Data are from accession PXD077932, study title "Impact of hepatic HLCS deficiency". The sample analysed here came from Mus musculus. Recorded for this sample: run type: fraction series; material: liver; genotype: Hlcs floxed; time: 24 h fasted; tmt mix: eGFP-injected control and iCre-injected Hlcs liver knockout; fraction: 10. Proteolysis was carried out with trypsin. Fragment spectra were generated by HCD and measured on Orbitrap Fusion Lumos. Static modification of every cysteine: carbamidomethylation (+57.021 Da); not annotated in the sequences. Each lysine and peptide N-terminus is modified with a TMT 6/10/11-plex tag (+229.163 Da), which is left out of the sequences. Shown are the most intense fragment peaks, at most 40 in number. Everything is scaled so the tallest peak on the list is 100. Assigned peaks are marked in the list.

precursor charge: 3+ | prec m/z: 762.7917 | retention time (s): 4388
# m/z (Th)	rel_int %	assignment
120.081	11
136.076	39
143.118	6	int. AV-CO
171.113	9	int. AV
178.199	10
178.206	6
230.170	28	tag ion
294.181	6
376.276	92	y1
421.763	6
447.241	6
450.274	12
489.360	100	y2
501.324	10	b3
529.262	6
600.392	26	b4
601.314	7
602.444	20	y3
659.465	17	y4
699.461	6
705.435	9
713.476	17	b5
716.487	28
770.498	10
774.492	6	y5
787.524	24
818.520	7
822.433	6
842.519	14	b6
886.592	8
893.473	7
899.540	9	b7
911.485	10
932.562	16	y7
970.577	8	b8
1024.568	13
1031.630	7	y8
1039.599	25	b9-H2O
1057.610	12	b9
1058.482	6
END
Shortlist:
  SLAVLEGASVVVGTDGLIK 0.99
Modifications: only the fixed ones
Formula: C97[13C]8H182N22[15N]2O31
Explained intensity: 63%
Bonds covered: 14 of 18
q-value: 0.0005
Source protein: Probable imidazolonepropionase (Amdhd1, Q9DBA8)